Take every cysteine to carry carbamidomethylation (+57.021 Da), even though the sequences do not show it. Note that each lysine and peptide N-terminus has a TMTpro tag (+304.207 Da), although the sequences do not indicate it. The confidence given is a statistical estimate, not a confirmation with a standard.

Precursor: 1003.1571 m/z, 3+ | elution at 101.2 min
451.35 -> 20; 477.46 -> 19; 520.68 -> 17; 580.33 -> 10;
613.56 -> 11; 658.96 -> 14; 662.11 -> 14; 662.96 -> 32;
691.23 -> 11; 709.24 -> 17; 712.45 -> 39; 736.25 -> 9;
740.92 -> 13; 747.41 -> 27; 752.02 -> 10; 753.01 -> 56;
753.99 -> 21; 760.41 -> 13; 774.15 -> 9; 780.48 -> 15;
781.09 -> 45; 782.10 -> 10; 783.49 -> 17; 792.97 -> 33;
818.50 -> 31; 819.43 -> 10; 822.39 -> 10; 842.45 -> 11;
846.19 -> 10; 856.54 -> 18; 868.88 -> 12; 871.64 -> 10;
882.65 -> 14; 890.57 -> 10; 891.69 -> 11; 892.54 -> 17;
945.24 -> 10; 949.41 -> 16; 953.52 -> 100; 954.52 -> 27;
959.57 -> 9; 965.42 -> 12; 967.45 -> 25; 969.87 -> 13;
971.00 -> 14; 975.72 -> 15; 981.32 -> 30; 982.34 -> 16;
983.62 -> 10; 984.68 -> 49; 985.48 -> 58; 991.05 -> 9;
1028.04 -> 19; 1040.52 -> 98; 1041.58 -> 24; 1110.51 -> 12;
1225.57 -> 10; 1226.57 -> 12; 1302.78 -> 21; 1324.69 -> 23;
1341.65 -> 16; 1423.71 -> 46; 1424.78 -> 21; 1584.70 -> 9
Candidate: TNNIAYEDVVGGEDWSPM(ox)EEK, firm
Peak annotations:
953.52	y(5)
1040.52	y(6)
984.68	b(15)++
1423.71	b(10)
712.45	b(10)++
792.97	y(11)++
662.96	b(9)++
818.50	b(5)
747.41	b(4)
954.52	y(5) isotope
1041.58	y(6) isotope
1324.69	b(9)
1424.78	b(10) isotope
451.35	y(1)
477.46	y(5)++
1028.04	b(16)++
856.54	y(4)
1341.65	y(8)
949.41	y(14)++
975.72	b(15)-H2O++
760.41	b(12)-H2O++
740.92	b(11)++
1226.57	y(7)
1110.51	b(7)
891.69	b(14)++
842.45	y(12)++
580.33	y(2)
819.43	b(5) isotope
1225.57	b(8)
1584.70	y(11)

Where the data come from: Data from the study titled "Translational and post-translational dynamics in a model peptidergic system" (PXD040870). Species sampled: Rattus norvegicus. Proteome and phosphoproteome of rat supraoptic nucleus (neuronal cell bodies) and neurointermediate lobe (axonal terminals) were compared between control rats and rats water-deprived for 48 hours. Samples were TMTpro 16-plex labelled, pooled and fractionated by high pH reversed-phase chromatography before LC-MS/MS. Protease used: trypsin. Acquisition details: instrument Orbitrap Fusion Lumos, fragmentation CID. Fragment masses are of low resolution, good to about 0.5 m/z.